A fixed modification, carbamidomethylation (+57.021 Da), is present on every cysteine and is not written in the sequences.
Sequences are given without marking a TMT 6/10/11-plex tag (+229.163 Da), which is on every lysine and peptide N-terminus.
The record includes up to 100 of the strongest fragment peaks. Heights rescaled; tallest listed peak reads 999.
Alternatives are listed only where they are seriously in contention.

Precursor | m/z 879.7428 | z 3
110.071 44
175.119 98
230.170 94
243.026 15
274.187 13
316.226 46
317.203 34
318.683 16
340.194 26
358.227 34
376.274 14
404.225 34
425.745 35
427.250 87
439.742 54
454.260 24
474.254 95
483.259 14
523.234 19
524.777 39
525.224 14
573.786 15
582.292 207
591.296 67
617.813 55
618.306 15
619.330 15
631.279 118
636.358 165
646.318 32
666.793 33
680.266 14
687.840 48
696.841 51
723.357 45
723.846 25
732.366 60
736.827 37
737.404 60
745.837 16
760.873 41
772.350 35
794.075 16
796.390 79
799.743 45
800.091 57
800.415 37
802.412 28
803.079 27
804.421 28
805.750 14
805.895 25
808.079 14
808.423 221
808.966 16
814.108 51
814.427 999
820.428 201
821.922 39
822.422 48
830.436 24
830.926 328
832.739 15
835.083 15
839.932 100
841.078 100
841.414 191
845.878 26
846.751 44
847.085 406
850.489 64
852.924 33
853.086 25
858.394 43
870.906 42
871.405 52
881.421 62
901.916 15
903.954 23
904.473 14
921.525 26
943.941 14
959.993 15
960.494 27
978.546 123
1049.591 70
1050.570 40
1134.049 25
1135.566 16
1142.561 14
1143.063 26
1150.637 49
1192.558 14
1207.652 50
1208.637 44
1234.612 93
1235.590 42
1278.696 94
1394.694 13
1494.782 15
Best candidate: SHS[+79.9663]RQAS[+79.9663]TDAGTAGALTPQHVR (prob. 60%); else SHS[+79.9663]RQAST[+79.9663]DAGTAGALTPQHVR (prob. 40%)
These differ only in where the modification sits.
From protein: Transcriptional coactivator YAP1 (Yap1, P46938)
Residues: 88-109
Taxon: Mus musculus
Assignments (first sequence):
ion	m/z
immonium H	110.071
y1+	175.119
tag ion	230.170
y2+	274.187
b1+	317.203
y5++	318.683
b4-H3PO4++	340.194
b5-H3PO4++	404.225
y7++	425.745
b6-H3PO4++	439.742
b2+	454.260
b7-H3PO4++	523.234
y5-NH3+	619.330
b9-H3PO4++	631.279
y5+	636.358
b10-H3PO4++	666.793
b9++	680.266
y6+	737.404
b12-H3PO4++	745.837
precursor-H3PO4+++	847.085
y7+	850.489
y17-NH3++	858.394
b16-H3PO4++	901.916
y8+	921.525
y19-H3PO4++	959.993
y19-H3PO4++ isotope	960.494
y9+	978.546
y10+	1049.591
y11+	1150.637
y12+	1207.652
y13+	1278.696
y15+	1494.782

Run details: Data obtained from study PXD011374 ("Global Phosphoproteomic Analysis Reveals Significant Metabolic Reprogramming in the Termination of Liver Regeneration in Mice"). The specimen is from Mus musculus. Sample details: material: liver; extract: phosphopeptides (IMAC enrichment). Protease for the digest: trypsin. How were the spectra acquired? On Q Exactive Plus, using HCD.